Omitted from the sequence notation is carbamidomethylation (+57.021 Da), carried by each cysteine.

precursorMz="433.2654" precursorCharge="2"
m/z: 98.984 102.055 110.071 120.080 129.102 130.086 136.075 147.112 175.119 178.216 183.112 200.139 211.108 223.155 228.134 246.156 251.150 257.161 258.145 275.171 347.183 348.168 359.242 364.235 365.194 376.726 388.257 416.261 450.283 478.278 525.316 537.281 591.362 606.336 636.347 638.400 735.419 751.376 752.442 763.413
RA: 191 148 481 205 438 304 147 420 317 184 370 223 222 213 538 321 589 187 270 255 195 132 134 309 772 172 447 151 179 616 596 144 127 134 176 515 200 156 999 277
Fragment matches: 110.07 -> imm H, 129.10 -> y1-H2O, 130.09 -> y1-NH3, 147.11 -> y1, 200.14 -> a2, 211.11 -> b2-NH3, 228.13 -> b2, 388.26 -> y3, 450.28 -> a4, 478.28 -> b4, 525.32 -> y4, 606.34 -> b5, 638.40 -> y5
Call: QVLHQLK
Probability: 0.85
Could also be: LHNLQIK (0.10)
Another sequence also explains some of the peaks.
Elemental formula: C39H68N12O10 | Calculated monoisotopic mass: 864.5181 Da | Precursor mass error: -2.2 ppm | Bond coverage: 5 of 6 | Protein: Centromere/kinetochore protein zw10 homolog (ZW10, O43264) | Protein's organism: Homo sapiens | Neutral mass: 864.516 Da

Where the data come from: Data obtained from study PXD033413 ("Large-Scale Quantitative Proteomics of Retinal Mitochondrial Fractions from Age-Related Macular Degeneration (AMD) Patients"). The sample was obtained from Homo sapiens. Recorded for this sample: material: retinal pigment epithelium, organelle-enriched fraction; clinical group: no AMD (Minnesota Grading System stage 1). Peptides were produced with trypsin as the protease. Acquired on Orbitrap Fusion Lumos.